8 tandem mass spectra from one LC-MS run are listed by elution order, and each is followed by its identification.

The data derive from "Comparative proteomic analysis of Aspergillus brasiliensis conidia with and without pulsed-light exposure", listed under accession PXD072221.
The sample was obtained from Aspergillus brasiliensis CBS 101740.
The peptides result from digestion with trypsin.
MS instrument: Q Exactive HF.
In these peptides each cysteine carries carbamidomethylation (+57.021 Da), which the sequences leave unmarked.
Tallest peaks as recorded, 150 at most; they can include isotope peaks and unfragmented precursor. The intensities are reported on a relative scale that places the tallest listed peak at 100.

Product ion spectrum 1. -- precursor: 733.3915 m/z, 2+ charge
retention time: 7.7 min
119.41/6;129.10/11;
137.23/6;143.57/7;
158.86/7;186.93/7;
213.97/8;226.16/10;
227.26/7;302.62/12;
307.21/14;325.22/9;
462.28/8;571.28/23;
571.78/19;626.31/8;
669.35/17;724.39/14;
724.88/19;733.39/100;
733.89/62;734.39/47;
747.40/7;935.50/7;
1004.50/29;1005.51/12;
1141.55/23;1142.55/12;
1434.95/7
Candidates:
1. KPVHGEASVEGVTR 90%
Chemical formula: C62H104N20O21
Theoretical neutral mass: 1464.7685 Da
Backbone bonds with an ion: 5 of 13
Source protein: FFD box profile domain-containing protein (ASPBRDRAFT_194609, A0A1L9UPZ4)
Taxon: Aspergillus brasiliensis
Order taken from the database: G5-A7, S8-R14
Ion assignments: 226.16 -> b2, 307.21 -> b3-H2O, 325.22 -> b3, 462.28 -> b4, 571.28 -> y11^2, 571.78 -> y11^2 M+1, 669.35 -> y13^2, 724.39 -> precursor-H2O^2, 724.88 -> precursor-NH3^2, 733.39 -> precursor^2, 733.89 -> precursor^2 M+1, 734.39 -> precursor^2 M+2, 747.40 -> y7, 1004.50 -> y10, 1141.55 -> y11, 1142.55 -> y11 M+1

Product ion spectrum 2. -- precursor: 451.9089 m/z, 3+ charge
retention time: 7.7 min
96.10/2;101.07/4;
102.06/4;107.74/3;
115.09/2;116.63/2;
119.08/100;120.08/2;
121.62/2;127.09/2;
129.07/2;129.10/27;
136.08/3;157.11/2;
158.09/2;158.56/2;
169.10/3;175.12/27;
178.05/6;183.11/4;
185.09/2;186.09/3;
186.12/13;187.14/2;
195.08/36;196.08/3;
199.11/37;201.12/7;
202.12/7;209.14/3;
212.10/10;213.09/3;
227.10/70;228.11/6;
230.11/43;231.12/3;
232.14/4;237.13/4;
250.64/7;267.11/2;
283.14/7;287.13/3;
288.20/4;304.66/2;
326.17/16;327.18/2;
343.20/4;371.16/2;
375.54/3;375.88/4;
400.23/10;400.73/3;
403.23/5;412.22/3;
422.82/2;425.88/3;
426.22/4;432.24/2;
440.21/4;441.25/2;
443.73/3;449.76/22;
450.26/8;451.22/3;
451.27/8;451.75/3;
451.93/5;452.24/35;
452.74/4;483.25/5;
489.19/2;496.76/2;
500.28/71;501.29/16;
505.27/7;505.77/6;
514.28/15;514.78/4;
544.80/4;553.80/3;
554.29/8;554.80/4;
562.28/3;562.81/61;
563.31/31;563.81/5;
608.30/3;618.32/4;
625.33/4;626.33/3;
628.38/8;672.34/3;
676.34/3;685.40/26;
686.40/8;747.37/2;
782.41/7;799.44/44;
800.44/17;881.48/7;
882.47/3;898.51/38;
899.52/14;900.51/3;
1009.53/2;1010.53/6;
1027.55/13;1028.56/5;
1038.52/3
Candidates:
1. TQPEVNGKPVER 99%
Chemical formula: C57H96N18O20
Theoretical neutral mass: 1352.7048 Da
Backbone bonds with an ion: 9 of 11
Source protein: Elongation factor 2 (ASPBRDRAFT_400991, A0A1L9UWY7)
Taxon: Aspergillus brasiliensis
Order taken from the database: T1-Q2, V10-E11
Ion assignments: 101.07 -> imm(Q), 102.06 -> imm(E), 157.11 -> y1-H2O, 158.09 -> y1-NH3, 175.12 -> y1, 186.12 -> internal-GK, 199.11 -> internal-PE-CO, 202.12 -> y3^2, 212.10 -> b2-H2O, 213.09 -> b2-NH3, 227.10 -> internal-PE, 228.11 -> internal-PE M+1, 230.11 -> b2, 231.12 -> b2 M+1, 250.64 -> y4^2, 287.13 -> y2-NH3, 326.17 -> internal-PEV, 327.18 -> internal-PEV M+1, 343.20 -> y6^2, 375.54 -> y10^3, 400.23 -> y7^2, 400.73 -> y7^2 M+1, 403.23 -> y3, 440.21 -> internal-PEVN, 441.25 -> y8-NH3^2, 449.76 -> y8^2, 450.26 -> y8^2 M+1, 483.25 -> y4-NH3, 500.28 -> y4, 501.29 -> y4 M+1, 505.27 -> y9-H2O^2, 505.77 -> y9-H2O^2 M+1, 514.28 -> y9^2, 514.78 -> y9^2 M+1, 553.80 -> y10-H2O^2, 554.29 -> y10-NH3^2, 554.80 -> y10-NH3^2 M+1, 562.81 -> y10^2, 563.31 -> y10^2 M+1, 563.81 -> y10^2 M+2, 618.32 -> y11-NH3^2, 625.33 -> internal-PEVNGK, 626.33 -> internal-PEVNGK M+1, 628.38 -> y5, 685.40 -> y6, 686.40 -> y6 M+1, 782.41 -> y7-NH3, 799.44 -> y7, 800.44 -> y7 M+1, 881.48 -> y8-NH3, 898.51 -> y8, 899.52 -> y8 M+1, 1010.53 -> y9-NH3, 1027.55 -> y9, 1028.56 -> y9 M+1

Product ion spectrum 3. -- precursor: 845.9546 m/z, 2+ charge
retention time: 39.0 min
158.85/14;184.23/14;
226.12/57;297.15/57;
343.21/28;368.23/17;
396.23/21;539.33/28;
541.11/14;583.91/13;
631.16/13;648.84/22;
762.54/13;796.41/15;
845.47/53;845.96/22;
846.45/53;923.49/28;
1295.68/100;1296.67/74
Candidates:
1. VPGAAPQFGQAQPVPAR 90%
Chemical formula: C76H119N23O21
Theoretical neutral mass: 1689.8951 Da
Backbone bonds with an ion: 5 of 16
Source protein: Uncharacterized protein (ASPBRDRAFT_256920, A0A1L9V2R8)
Taxon: Aspergillus brasiliensis
Order taken from the database: P2-A5, P6-F8, G9-Q12, P13-V14, P15-R17
Ion assignments: 226.12 -> internal-PQ, 297.15 -> internal-APQ, 343.21 -> y3, 368.23 -> a5, 396.23 -> b5, 539.33 -> y5, 796.41 -> y16^2, 923.49 -> y9, 1295.68 -> y12, 1296.67 -> y12 M+1

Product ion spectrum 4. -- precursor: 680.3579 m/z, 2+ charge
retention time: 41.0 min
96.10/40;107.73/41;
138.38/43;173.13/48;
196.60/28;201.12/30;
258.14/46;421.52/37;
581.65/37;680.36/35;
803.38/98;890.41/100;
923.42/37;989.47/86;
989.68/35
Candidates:
1. SLGLVSPNGTVCR 90%
Chemical formula: C56H98N18O19S
Theoretical neutral mass: 1358.6976 Da
Backbone bonds with an ion: 5 of 12
Source protein: Cupin type-2 domain-containing protein (ASPBRDRAFT_134530, A0A1L9U889)
Taxon: Aspergillus brasiliensis
Order taken from the database: S1-L2, P7-R13
Ion assignments: 173.13 -> a2, 201.12 -> b2, 258.14 -> b3, 680.36 -> precursor^2, 803.38 -> y7, 890.41 -> y8, 989.47 -> y9

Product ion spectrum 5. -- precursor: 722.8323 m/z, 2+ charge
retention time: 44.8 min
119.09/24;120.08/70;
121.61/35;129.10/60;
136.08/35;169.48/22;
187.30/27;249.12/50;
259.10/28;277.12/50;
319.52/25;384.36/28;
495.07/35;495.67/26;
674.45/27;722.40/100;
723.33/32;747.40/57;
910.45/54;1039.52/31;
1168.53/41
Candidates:
1. FEEEYGTSDLVR 90%
Chemical formula: C63H93N15O24
Theoretical neutral mass: 1443.6518 Da
Backbone bonds with an ion: 4 of 11
Source protein: Pre-mRNA-splicing factor CLF1 (ASPBRDRAFT_174903, A0A1L9UQF2)
Taxon: Aspergillus brasiliensis
Order taken from the database: F1-E2, G6-R12
Ion assignments: 120.08 -> imm(F), 136.08 -> imm(Y), 249.12 -> a2, 277.12 -> b2, 747.40 -> y7, 910.45 -> y8, 1039.52 -> y9, 1168.53 -> y10

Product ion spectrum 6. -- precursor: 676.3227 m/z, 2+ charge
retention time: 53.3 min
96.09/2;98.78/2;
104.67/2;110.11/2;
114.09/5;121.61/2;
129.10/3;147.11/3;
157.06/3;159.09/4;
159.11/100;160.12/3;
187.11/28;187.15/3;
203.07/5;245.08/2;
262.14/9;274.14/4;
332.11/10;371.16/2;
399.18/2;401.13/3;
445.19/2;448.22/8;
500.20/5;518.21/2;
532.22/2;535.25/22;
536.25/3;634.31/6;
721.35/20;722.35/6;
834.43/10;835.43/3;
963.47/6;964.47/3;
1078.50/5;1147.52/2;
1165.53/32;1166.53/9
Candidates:
1. SVSDEISVSWDK 99%
Chemical formula: C58H90N14O23
Theoretical neutral mass: 1350.6303 Da
Backbone bonds with an ion: 10 of 11
Source protein: Nephrocystin 3-like N-terminal domain-containing protein (ASPBRDRAFT_162737, A0A1L9U5M6)
Taxon: Aspergillus brasiliensis
Order taken from the database: S1-V2
Ion assignments: 129.10 -> y1-H2O, 147.11 -> y1, 159.09 -> imm(W), 159.11 -> a2, 160.12 -> a2 M+1, 187.11 -> b2, 203.07 -> internal-SD, 245.08 -> internal-DE, 262.14 -> y2, 274.14 -> b3, 332.11 -> internal-SDE, 371.16 -> b4-H2O, 445.19 -> internal-SDEI, 448.22 -> y3, 500.20 -> b5-H2O, 518.21 -> b5, 535.25 -> y4, 536.25 -> y4 M+1, 634.31 -> y5, 721.35 -> y6, 722.35 -> y6 M+1, 834.43 -> y7, 835.43 -> y7 M+1, 963.47 -> y8, 964.47 -> y8 M+1, 1078.50 -> y9, 1147.52 -> y10-H2O, 1165.53 -> y10, 1166.53 -> y10 M+1

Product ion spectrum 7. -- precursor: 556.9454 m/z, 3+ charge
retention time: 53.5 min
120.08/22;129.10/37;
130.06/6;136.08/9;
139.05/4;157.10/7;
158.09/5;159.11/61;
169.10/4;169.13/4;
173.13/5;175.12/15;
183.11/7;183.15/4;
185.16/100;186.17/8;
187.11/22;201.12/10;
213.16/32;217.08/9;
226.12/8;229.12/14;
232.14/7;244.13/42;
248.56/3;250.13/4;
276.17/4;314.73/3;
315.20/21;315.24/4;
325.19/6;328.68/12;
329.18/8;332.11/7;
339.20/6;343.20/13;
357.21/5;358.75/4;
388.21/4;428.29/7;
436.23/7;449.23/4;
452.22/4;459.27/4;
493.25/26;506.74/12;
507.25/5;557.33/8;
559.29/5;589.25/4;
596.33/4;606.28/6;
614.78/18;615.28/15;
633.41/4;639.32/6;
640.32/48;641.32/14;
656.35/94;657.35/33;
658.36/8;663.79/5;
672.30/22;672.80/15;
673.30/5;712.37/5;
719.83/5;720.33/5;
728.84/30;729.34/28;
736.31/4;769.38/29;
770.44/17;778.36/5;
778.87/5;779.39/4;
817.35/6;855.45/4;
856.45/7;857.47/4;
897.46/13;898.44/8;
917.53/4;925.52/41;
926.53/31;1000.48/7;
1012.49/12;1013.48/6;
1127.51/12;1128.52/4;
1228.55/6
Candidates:
1. IVLDTDDKEFGGFGR 99%
Chemical formula: C74H113N19O25
Theoretical neutral mass: 1667.8155 Da
Backbone bonds with an ion: 12 of 14
Source protein: 1,4-alpha-glucan-branching enzyme (ASPBRDRAFT_165825, A0A1L9UZT2)
Taxon: Aspergillus brasiliensis
Order taken from the database: K8-E9, G12-F13
Ion assignments: 120.08 -> imm(F), 158.09 -> y1-NH3, 175.12 -> y1, 185.16 -> a2, 186.17 -> a2 M+1, 201.12 -> internal-LD-CO, 213.16 -> b2, 217.08 -> internal-DT, 229.12 -> internal-LD, 232.14 -> y2, 332.11 -> internal-DTD, 436.23 -> y4, 449.23 -> y8^2, 493.25 -> y5, 506.74 -> y9^2, 507.25 -> y9^2 M+1, 606.28 -> y11-NH3^2, 614.78 -> y11^2, 615.28 -> y11^2 M+1, 640.32 -> y6, 641.32 -> y6 M+1, 672.30 -> y12^2, 672.80 -> y12^2 M+1, 673.30 -> y12^2 M+2, 719.83 -> y13-H2O^2, 720.33 -> y13-H2O^2 M+1, 728.84 -> y13^2, 729.34 -> y13^2 M+1, 778.36 -> y14^2, 897.46 -> y8, 1012.49 -> y9, 1127.51 -> y10, 1128.52 -> y10 M+1, 1228.55 -> y11
Another precursor seems to contribute: SVGVLPPTWR [z=2] - 187.11 -> b2, 244.13 -> b3, 343.20 -> b4, 559.29 -> y4, 656.35 -> y5, 925.52 -> y8

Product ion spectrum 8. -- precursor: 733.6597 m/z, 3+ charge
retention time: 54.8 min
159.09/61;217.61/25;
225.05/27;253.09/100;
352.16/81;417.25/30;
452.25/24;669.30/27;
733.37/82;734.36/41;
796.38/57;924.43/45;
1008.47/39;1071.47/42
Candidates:
1. DHVPGYWCLM(+15.99)QSYEAAQK 90%
Chemical formula: C97H139N25O30S2
Theoretical neutral mass: 2197.9561 Da
Backbone bonds with an ion: 7 of 17
Source protein: Isochorismatase-like domain-containing protein (ASPBRDRAFT_66469, A0A1L9UFA3)
Taxon: Aspergillus brasiliensis
Order taken from the database: D1-H2, P4-Y6, W7-L9, S12-E14, A15-K18
Ion assignments: 159.09 -> imm(W), 253.09 -> b2, 352.16 -> b3, 417.25 -> y4, 669.30 -> b6, 796.38 -> y7, 924.43 -> y8, 1071.47 -> y9